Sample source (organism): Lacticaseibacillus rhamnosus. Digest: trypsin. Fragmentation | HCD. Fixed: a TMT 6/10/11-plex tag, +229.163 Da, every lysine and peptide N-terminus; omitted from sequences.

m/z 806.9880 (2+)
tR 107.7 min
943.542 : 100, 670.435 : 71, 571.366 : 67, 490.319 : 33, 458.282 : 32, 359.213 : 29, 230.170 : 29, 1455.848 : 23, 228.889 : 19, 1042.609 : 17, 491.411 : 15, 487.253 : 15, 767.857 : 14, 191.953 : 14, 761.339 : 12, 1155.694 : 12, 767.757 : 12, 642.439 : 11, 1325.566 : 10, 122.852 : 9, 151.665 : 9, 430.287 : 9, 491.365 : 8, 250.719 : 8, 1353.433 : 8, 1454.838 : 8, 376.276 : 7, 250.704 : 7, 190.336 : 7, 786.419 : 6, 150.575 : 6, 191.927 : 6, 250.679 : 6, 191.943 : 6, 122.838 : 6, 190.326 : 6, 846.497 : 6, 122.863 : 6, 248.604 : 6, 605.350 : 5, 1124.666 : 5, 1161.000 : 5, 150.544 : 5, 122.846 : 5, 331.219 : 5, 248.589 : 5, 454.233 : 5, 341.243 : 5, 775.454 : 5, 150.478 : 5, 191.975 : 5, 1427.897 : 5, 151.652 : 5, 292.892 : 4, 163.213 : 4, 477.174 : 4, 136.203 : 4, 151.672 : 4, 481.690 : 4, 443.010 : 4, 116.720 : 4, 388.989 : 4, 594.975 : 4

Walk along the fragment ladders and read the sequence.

The precursor ion (m/z 806.9880, charge 2+) has a neutral mass of 1611.961 Da.

The y ladder begins at 19.018 (water plus a proton) and is read from the C-terminus:
y1 376.276: +357.258 = K(+229.16)
y2 490.319: +114.043 = N
y3 605.350: +115.031 = D
y5 775.454: +170.104 = perhaps A + V, or G + L/I (order unknown)
y6 846.497: +71.043 = A
y7 943.542: +97.045 = P
y8 1042.609: +99.067 = V
y9 1155.694: +113.085 = L/I
From the end of the y ladder to the whole peptide (MH+): 457.27 = perhaps D + L/I, or E + V, or M + P, after taking off the terminal +229.16 (order unknown)

Take a proton (1.007) as the start and read the b series from the N-terminus:
b1 359.213: +358.206 = E with the terminal +229.16
b2 458.282: +99.069 = V
b3 571.366: +113.084 = L/I
b4 670.435: +99.069 = V

Reading, N- to C-terminus: EVLVPA[gap 170.104]DNK (unresolved stretches are given as masses). Leu and Ile weigh the same, so both are written L.

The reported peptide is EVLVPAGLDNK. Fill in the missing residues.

GL accounts for the 170.104 gap (calc. 170.106).
Whole peptide: calculated 1611.960 Da, measured 1611.961.

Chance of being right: 99%
Peak labels: 376.276: y1, 490.319: y2, 605.350: y3, 775.454: y5, 846.497: y6, 943.542: y7, 1042.609: y8, 1155.694: y9, 359.213: b1, 458.282: b2, 571.366: b3, 670.435: b4, 331.219: a1, 430.287: a2, 642.439: a4, 454.233: int PAGLD, 230.170: tag ion